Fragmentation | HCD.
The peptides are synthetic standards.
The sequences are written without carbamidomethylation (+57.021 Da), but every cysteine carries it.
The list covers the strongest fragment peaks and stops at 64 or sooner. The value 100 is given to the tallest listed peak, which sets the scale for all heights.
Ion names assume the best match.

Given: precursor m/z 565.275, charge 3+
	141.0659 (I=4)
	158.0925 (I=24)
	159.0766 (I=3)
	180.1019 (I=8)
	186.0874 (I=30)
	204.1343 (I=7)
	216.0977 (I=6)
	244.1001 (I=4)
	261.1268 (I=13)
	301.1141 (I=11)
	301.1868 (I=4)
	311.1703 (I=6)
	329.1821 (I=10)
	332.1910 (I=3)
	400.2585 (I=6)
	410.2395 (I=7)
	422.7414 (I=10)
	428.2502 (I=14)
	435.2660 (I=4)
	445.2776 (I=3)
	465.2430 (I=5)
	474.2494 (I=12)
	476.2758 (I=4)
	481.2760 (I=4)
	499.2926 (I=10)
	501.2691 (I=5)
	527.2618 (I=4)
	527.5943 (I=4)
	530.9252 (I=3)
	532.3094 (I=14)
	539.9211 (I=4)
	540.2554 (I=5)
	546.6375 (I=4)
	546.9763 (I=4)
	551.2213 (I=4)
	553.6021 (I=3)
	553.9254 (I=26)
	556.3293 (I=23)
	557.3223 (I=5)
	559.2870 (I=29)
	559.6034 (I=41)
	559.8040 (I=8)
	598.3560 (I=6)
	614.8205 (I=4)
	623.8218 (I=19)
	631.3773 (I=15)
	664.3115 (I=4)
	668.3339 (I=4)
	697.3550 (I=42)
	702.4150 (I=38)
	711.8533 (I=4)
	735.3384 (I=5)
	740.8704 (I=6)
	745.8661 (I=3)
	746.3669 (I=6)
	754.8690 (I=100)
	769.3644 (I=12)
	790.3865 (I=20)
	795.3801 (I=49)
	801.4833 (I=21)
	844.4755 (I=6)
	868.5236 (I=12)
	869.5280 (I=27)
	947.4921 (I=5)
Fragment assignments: 844.4755 [y7]; 422.7414 [y7^2]; 623.8218 [y10^2]; 697.3550 [y11^2]; 754.8690 [y12^2]; 790.3865 [y13^2]; 527.2618 [y13^3]; 186.0874 [b2]; 301.1141 [b3]; 614.8205 [y10-18^2]; 745.8661 [y12-18^2]; 158.0925 [a2]; 559.6034 [prec-17^3]; 527.5943 [y13^3 isotope]; 746.3669 [y12-18^2 isotope]
Top candidate: NADFECLPTLKEEK
Confidence in the match: good, 90%
Mods: only the fixed ones | Monoisotopic mass: 1692.8029 Da | Explained intensity: 40% | Backbone bonds with an ion: 5 of 13 | Neutral mass: 1692.803 Da | Residues the ladder does not order: E5-L7, P8-K14